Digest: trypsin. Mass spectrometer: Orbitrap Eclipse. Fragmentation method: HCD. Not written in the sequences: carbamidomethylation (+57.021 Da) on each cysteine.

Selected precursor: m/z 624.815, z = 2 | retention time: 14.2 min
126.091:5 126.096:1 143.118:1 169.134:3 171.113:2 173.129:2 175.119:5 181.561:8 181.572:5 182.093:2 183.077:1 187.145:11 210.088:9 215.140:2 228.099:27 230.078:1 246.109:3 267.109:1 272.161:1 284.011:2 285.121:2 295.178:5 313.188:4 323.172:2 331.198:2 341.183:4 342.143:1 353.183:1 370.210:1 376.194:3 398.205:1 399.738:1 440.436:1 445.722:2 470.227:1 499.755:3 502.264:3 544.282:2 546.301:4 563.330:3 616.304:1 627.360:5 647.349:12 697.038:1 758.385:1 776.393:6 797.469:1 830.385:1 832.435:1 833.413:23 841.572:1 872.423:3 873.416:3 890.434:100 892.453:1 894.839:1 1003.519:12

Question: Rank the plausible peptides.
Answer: GSTIGGETK[Acetyl]NSR
ID confidence: near certain
Other contenders: none

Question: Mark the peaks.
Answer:
  175.119 y1 +R
  376.194 y3 +NS
  546.301 y4 +K[Acetyl]
  647.349 y5 +T
  776.393 y6 +E
  833.413 y7 +G
  890.434 y8 +G
  445.722 y8^2
  1003.519 y9 +I
  502.264 y9^2
  246.109 b3 +GST
  758.385 y6-H2O
  872.423 y8-H2O
  228.099 b3-H2O
  341.183 b4-H2O
  398.205 b5-H2O
  616.304 precursor-NH3^2
  171.113 internal IG
  187.145 internal TI-CO
  215.140 internal TI
  272.161 internal TK[Acetyl]
  126.091 imm(K(ac)-NH3)
  143.118 imm(K(ac))

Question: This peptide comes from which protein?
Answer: 5'-3' exoribonuclease 1 (XRN1, P22147), residues 1482 to 1493.

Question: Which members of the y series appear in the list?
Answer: y1, y3, y4, y5, y6, y7, y8 and y9.

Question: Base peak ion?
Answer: m/z 890.434 corresponds to y8, i.e. the last 8 residues (GGETKNSR), charge 1+.